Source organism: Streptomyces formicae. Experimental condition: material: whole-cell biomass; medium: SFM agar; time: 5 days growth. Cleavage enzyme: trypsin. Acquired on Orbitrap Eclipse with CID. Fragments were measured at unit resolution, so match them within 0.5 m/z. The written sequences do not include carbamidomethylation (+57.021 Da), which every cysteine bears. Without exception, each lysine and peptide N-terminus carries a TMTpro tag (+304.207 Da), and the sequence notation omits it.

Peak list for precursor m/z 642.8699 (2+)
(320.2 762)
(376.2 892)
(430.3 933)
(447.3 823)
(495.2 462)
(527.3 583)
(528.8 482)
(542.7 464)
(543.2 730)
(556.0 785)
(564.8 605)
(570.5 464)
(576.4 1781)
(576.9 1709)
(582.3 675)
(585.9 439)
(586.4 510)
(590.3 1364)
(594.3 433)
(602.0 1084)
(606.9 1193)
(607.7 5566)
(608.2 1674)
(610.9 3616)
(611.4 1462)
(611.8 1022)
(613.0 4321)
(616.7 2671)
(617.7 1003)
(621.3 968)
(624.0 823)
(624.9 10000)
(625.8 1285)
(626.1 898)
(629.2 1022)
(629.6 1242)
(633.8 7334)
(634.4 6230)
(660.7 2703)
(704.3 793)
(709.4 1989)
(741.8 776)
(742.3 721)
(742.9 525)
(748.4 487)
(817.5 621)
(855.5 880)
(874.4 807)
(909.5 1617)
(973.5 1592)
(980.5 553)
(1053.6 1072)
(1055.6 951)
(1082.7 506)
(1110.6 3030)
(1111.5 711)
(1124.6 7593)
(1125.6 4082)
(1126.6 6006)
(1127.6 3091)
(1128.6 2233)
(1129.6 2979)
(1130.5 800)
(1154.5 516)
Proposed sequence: AAEQLGVHR
How sure: secure
Alternative assignments: -
Modifications: only the fixed ones; Molecular formula: C49[13C]7H94N16[15N]2O16; Theoretical neutral mass: 1283.7271 Da; Error: -1.4 ppm; Matched intensity: 19%; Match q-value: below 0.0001; Protein's organism: Streptomyces formicae; Observed mass: 1283.725 Da
Assigned peaks: y(6) at 709.4, y(8) at 909.5, b(1) at 376.2, b(2) at 447.3, b(3) at 576.4, b(4) at 704.3, b(5) at 817.5, b(6) at 874.4, b(7) at 973.5, b(8) at 1110.6, a(8) at 1082.7, prec-H2O²⁺ at 633.8, b(8) M+1 at 1111.5